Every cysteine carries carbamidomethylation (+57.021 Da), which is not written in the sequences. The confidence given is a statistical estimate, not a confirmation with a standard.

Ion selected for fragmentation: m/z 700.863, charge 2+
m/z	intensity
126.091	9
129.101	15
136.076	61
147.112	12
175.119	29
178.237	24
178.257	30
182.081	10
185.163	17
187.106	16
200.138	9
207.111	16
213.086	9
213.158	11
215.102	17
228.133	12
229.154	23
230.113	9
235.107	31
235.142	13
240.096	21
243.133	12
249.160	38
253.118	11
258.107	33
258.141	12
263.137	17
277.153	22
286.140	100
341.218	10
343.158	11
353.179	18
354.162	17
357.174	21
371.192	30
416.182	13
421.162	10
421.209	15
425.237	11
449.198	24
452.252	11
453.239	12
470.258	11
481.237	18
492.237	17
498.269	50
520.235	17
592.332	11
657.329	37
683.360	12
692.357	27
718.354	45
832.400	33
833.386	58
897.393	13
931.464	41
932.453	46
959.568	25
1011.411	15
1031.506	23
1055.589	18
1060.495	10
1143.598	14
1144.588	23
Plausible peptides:
1) QELVVNGYPPER: very high
PTMs: none | Chemical formula: C62H97N17O20 | Cleavages seen: 7 of 11 | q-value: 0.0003 | Neutral mass: 1399.711 Da | Order not shown by the fragments: Q1-E2, G7-Y8, P9-E11
Ions assigned: y(1) 175.119, y(4) 498.269, y(6) 718.354, y(7) 832.400, y(8) 931.464, y(10) 1143.598, b(2) 258.107, b(3) 371.192, b(4) 470.258, b(6) 683.360, y(4)-NH3 481.237, b(2)-H2O 240.096, b(3)-H2O 353.179, b(3)-NH3 354.162, b(4)-H2O 452.252, b(4)-NH3 453.239, a(2) 230.113, prec-NH3++ 692.357, imm. Y 136.076

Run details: Organism: Moorella thermoacetica ATCC 39073. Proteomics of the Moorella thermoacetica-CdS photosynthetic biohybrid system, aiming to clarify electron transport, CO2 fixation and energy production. The proteins had been digested by trypsin. Acquisition details: instrument Orbitrap Fusion Lumos, fragmentation HCD.